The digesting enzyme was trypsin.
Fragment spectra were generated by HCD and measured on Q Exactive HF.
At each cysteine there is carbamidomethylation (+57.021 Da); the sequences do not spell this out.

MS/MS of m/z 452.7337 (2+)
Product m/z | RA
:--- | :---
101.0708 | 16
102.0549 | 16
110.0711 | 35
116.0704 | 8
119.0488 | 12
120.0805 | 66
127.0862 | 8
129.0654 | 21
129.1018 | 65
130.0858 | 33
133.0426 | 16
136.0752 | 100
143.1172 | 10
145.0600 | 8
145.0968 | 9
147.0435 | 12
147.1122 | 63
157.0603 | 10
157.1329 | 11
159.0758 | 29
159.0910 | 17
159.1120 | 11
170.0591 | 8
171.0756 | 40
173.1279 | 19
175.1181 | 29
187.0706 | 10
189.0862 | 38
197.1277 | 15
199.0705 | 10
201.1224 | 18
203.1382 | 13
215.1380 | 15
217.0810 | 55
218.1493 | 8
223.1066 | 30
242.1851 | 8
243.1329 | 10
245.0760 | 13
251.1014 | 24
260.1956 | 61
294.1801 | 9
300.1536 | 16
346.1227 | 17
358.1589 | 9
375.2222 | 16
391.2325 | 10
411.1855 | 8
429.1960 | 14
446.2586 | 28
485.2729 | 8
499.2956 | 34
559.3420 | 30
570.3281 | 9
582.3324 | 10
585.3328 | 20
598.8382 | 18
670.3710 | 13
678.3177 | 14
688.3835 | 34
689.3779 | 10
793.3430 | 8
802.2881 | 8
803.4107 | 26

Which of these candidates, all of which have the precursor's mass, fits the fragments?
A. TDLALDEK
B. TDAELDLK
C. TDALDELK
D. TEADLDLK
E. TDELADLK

Option E, TDELADLK.

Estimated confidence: very strong, 99%
Assignments: 102.05 [immonium E], 129.10 [y1-H2O], 130.09 [y1-NH3], 147.11 [y1], 189.09 [a2], 199.07 [b2-H2O], 217.08 [b2], 242.19 [y2-H2O], 260.20 [y2], 300.15 [LAD internal], 346.12 [b3], 358.16 [DEL internal], 375.22 [y3], 429.20 [DELA internal], 446.26 [y4], 559.34 [y5], 670.37 [y6-H2O], 688.38 [y6], 803.41 [y7]